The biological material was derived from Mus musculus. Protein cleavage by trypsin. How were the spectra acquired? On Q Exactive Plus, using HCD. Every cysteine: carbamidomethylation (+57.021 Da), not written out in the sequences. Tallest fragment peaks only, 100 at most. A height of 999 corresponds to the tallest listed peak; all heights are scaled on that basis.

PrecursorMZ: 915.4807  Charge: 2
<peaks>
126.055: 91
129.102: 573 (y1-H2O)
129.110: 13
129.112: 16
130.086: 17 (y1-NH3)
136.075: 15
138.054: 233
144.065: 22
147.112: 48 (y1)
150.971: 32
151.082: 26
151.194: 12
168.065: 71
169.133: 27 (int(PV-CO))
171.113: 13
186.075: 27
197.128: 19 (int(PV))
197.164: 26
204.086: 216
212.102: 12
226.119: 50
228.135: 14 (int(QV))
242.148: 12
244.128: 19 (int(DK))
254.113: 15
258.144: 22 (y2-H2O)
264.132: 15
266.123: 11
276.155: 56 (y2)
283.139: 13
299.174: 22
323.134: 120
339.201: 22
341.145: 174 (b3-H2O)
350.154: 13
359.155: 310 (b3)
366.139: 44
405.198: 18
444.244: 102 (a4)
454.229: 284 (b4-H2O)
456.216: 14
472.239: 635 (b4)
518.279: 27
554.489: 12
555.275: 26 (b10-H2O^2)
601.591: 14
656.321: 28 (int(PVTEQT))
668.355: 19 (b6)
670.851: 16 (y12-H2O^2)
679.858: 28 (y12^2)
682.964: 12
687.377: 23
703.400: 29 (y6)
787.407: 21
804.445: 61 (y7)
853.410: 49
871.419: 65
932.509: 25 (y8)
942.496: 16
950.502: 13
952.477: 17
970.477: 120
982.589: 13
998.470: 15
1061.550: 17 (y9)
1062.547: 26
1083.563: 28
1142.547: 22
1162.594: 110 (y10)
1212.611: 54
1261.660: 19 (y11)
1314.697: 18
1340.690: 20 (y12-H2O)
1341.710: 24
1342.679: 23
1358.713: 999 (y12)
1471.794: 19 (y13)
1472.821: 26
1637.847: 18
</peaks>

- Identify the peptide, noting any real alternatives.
  DDKIPVTEQTSQVIEK (almost certain, 98%)

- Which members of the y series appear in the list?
  y1, y2, y6, y7, y8, y9, y10, y11, y12 and y13.